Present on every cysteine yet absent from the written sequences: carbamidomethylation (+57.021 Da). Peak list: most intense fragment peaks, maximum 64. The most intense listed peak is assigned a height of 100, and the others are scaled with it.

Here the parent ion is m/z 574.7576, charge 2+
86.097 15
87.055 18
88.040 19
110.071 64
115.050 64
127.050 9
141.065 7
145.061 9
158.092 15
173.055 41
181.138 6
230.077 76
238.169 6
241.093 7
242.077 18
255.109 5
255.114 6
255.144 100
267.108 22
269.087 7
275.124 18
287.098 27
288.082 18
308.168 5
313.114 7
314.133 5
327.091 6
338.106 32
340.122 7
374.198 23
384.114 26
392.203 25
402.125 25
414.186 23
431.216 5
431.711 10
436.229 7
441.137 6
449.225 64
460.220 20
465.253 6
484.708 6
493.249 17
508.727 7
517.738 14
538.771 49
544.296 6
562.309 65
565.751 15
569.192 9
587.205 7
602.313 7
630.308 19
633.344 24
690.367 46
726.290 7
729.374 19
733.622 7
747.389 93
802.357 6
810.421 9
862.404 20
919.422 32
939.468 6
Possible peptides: {"GGDGDGGALGHHV": 0.99}
Chemical formula: C46H69N17O18 | Mass error: -0.0 ppm | Share of listed intensity explained: 70% | Bond coverage: 10 of 12 | From protein: Septin-2 (SEPTIN2, Q15019) | Residues: 349-361 | Precursor neutral mass: 1147.501 Da
Peak labels: 255.144 [y2+]; 747.389 [y8+]; 230.077 [b3+]; 562.309 [y5+]; 115.050 [b2+]; 449.225 [y4+]; 110.071 [immonium H]; 690.367 [y7+]; 173.055 [internal GD]; 287.098 [b4+]; 384.114 [b5-H2O+]; 392.203 [y3+]; 402.125 [b5+]; 633.344 [y6+]; 374.198 [y8++]; 460.220 [y10++]; 88.040 [immonium D]; 87.055 [a2+]; 288.082 [internal DGD]; 275.124 [internal HH]; 86.097 [immonium L/I]; 565.751 [prec-H2O++]; 517.738 [y11++]; 431.711 [y9++]; 145.061 [internal GD-CO]; 569.192 [b8-H2O+]; 587.205 [b8+]; 269.087 [b4-H2O+]; 508.727 [y11-H2O++]; 441.137 [b6-H2O+]; 431.216 [y4-H2O+]

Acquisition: The sample derives from Homo sapiens. Recorded for this sample: strain: HCA2-hTert; material: primary fibroblasts; genotype: wild type; treatment: heavy SILAC labeling (13C6 Arg, 13C6 Lys); time: 4 days of labeling; medium: SILAC MEM with 15% dialyzed FBS; setting: confluent quiescent culture; fraction: 2. The experiment used HCD for fragmentation.